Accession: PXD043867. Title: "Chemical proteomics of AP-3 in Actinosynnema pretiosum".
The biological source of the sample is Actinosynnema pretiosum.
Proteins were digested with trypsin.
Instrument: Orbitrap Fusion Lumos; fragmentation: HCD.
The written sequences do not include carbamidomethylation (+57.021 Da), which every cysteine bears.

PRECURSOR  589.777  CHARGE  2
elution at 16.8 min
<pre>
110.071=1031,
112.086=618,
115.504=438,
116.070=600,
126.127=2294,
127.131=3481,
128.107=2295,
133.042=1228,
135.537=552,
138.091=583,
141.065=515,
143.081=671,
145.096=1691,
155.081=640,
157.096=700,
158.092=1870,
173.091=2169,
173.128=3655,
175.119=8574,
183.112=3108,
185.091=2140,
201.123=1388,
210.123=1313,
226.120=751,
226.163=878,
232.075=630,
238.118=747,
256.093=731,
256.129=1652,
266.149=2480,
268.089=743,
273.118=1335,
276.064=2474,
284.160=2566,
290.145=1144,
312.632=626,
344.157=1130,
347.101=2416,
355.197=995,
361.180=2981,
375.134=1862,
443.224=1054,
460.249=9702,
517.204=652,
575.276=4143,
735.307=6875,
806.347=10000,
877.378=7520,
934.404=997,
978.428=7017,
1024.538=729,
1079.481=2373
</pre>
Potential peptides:
1. VTTAACDVADR | 99%
Mods: only the fixed ones
Chemical formula: C46H79N15O19S
Explained intensity: 77%
Bonds covered: 10 of 10
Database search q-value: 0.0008
Species: Actinosynnema pretiosum
Order not fixed by the main ion series: none
Interpreted peaks:
  806.347 y7
  460.249 y4
  175.119 y1
  877.378 y8
  978.428 y9
  735.307 y6
  575.276 y5
  173.128 a2
  183.112 b2-H2O
  361.180 y3
  284.160 b3-H2O
  276.064 internal CD
  347.101 internal ACD
  1079.481 y10
  173.091 internal TA
  158.092 y1-NH3
  375.134 internal CDV
  145.096 internal TA-CO
  201.123 b2
  273.118 y2-NH3
  133.042 Imm-C(cam)
  290.145 y2
  344.157 y3-NH3
  443.224 y4-NH3
  355.197 b4-H2O
  143.081 internal AA
  155.081 internal TA-H2O
  232.075 internal AC
  112.086 Imm-R-NH3